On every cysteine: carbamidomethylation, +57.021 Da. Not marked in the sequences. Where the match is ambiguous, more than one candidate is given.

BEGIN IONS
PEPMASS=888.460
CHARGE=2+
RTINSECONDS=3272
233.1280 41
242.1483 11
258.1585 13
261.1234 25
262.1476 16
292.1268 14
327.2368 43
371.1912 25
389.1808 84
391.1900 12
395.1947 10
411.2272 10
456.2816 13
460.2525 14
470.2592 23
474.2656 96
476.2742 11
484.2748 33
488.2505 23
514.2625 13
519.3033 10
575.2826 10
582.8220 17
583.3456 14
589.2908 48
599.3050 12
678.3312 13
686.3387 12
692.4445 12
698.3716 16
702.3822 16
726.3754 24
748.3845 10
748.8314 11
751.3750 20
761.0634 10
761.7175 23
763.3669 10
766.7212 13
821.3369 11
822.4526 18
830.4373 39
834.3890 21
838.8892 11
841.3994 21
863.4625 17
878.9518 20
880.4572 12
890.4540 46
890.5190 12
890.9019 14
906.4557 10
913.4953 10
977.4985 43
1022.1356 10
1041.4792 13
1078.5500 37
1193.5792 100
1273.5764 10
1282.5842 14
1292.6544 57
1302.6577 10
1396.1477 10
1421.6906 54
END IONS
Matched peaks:
242.1483  b3
258.1585  y2-H2O
371.1912  internal-GAIE
456.2816  a5
474.2656  y4
484.2748  b5
583.3456  b6
589.2908  y5
698.3716  b7
702.3822  y6
830.4373  y7
977.4985  y8
1078.5500  y9
1193.5792  y10
1292.6544  y11
1302.6577  b12
1421.6906  y12
Rank 1: IGAIEVDTFQLDPTTR
Confidence: 99%
Modified residues: none
Intensity explained: 43%
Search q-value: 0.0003
Precursor neutral mass: 1774.905 Da

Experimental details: Sample source (organism): Arabidopsis thaliana. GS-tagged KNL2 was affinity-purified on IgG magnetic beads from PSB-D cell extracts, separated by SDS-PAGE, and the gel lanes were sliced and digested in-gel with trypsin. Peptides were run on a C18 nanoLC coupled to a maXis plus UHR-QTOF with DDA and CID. Recorded for this sample: extract: IgG bead affinity purification, in-gel tryptic digest. The peptides result from digestion with trypsin. Analysis was carried out on maXis.